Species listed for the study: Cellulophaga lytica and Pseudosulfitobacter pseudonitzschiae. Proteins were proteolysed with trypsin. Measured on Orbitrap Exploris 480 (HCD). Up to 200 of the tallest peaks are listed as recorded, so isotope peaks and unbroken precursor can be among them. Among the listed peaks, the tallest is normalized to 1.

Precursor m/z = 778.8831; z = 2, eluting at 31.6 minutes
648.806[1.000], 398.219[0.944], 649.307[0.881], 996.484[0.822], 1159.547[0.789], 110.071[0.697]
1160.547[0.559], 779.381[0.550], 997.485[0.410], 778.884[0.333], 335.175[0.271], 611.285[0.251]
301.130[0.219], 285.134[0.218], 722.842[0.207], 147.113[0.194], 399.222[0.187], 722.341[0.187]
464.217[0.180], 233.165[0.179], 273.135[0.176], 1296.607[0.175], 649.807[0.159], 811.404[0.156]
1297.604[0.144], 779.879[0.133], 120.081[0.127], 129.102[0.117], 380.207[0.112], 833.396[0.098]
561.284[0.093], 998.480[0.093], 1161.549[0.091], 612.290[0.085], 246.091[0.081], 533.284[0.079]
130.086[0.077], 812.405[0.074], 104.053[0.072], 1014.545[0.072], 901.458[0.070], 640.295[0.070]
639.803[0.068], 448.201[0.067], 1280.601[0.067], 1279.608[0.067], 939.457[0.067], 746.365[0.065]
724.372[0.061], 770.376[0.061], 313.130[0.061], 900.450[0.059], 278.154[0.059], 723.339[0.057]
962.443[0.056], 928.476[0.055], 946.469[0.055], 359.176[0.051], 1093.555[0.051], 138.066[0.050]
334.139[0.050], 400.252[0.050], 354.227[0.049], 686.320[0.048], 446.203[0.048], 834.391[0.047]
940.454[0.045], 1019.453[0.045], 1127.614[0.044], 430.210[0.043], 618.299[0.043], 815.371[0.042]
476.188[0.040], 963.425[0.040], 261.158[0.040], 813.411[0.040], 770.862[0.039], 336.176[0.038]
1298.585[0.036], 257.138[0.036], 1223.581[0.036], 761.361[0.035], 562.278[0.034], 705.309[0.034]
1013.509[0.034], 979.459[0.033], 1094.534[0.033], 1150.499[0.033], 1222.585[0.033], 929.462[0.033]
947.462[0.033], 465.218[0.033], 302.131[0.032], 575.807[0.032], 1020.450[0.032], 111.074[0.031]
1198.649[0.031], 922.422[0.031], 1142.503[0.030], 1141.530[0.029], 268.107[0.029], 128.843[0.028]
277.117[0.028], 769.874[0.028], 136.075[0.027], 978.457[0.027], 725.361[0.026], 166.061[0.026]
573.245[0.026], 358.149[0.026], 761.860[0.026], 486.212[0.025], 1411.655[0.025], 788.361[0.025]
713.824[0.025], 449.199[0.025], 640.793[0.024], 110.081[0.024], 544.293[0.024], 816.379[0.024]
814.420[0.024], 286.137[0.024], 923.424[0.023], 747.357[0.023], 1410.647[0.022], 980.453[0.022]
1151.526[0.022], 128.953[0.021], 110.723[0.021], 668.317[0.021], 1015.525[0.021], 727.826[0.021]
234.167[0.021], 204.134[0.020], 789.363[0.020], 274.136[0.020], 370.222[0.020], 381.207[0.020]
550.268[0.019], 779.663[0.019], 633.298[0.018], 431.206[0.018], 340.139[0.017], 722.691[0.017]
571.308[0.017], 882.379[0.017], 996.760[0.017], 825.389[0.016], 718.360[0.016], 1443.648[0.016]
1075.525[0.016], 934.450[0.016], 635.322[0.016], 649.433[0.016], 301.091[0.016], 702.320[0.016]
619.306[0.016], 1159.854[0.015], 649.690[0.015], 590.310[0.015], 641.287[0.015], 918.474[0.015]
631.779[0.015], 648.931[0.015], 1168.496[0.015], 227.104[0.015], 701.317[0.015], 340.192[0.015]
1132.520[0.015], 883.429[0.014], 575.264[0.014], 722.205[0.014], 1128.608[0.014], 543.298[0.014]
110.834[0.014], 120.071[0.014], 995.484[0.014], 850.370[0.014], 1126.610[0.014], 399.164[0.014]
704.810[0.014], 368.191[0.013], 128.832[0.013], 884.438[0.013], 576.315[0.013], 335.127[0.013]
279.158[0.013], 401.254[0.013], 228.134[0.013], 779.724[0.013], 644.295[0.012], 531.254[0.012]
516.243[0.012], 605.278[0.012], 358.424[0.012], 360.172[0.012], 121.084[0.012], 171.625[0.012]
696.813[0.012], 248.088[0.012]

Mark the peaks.
y1 +K = 147.113 | y2 +M = 278.154 | y3 +G = 335.175 | y4 +E = 464.217 | y5 +F = 611.285 | y6 +I = 724.372 | y7 +S = 811.404 | y8 +Q = 939.457 | y9 +G = 996.484 | y10 +Y = 1159.547 | y11 +H = 1296.607 | y11^2 = 648.806 | y12^2 +F = 722.341 | b2 +IF = 261.158 | b3 +H = 398.219 | b4 +Y = 561.284 | b5 +G = 618.299 | b6 +Q = 746.365 | b7 +S = 833.396 | b8 +I = 946.469 | b9 +F = 1093.555 | b10 +E = 1222.585 | b11 +G = 1279.608 | b12 +M = 1410.647 | y1-H2O = 129.102 | y1-NH3 = 130.086 | y4-H2O = 446.203 | y8-NH3 = 922.422 | y9-H2O = 978.457 | y9-NH3 = 979.459 | y10-H2O = 1141.530 | y10-NH3 = 1142.503 | y11-H2O^2 = 639.803 | y11-NH3^2 = 640.295 | y12-NH3^2 = 713.824 | b3-H2O = 380.207 | b8-H2O = 928.476 | b8-NH3 = 929.462 | b9-H2O = 1075.525 | b12-H2O^2 = 696.813 | a2 = 233.165 | a3 = 370.222 | a4 = 533.284 | a5 = 590.310 | precursor-H2O^2 = 769.874 | precursor-NH3^2 = 770.376 | precursor^2 = 778.884 | internal FH-CO = 257.138 | internal HY-CO = 273.135 | internal FE = 277.117 | internal FH = 285.134 | internal HY = 301.130 | internal FEG = 334.139 | internal HYG = 358.149 | internal FHY = 448.201 | internal HYGQ = 486.212 | Imm-M = 104.053 | Imm-H = 110.071 | Imm-F = 120.081 | Imm-Y = 136.075 | Imm-F iso1 = 121.084 | a2 iso1 = 234.167 | internal HY-CO iso1 = 274.136 | y2 iso1 = 279.158 | internal FH iso1 = 286.137 | internal HY iso1 = 302.131 | y3 iso1 = 336.176 | b3-H2O iso1 = 381.207 | b3 iso1 = 399.222 | y4 iso1 = 465.218 | y5 iso1 = 612.290 | b5 iso1 = 619.306 | y11-NH3^2 iso1 = 640.793 | y11^2 iso1 = 649.307 | y11^2 iso2 = 649.807 | y12^2 iso1 = 722.842 | y12^2 iso2 = 723.339 | precursor^2 iso1 = 779.381 | precursor^2 iso2 = 779.879 | y7 iso1 = 812.405 | y7 iso2 = 813.411 | y7 iso3 = 814.420 | y8-NH3 iso1 = 923.424 | y8 iso1 = 940.454 | y9 iso1 = 997.485 | y9 iso2 = 998.480 | y10 iso1 = 1160.547 | y10 iso2 = 1161.549 | b10 iso1 = 1223.581 | b11 iso1 = 1280.601 | y11 iso1 = 1297.604 | b12 iso1 = 1411.655

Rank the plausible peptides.
IFHYGQSIFEGMK
Confidence in the match: 99%

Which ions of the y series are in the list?
y1, y2, y3, y4, y5, y6, y7, y8, y9, y10, y11 and y12.

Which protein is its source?
Branched-chain-amino-acid aminotransferase (Celly_0337, F0RHR3, Cellulophaga lytica), residues 65 to 77.

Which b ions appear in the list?
b2, b3, b4, b5, b6, b7, b8, b9, b10, b11 and b12.

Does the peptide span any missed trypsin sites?
None.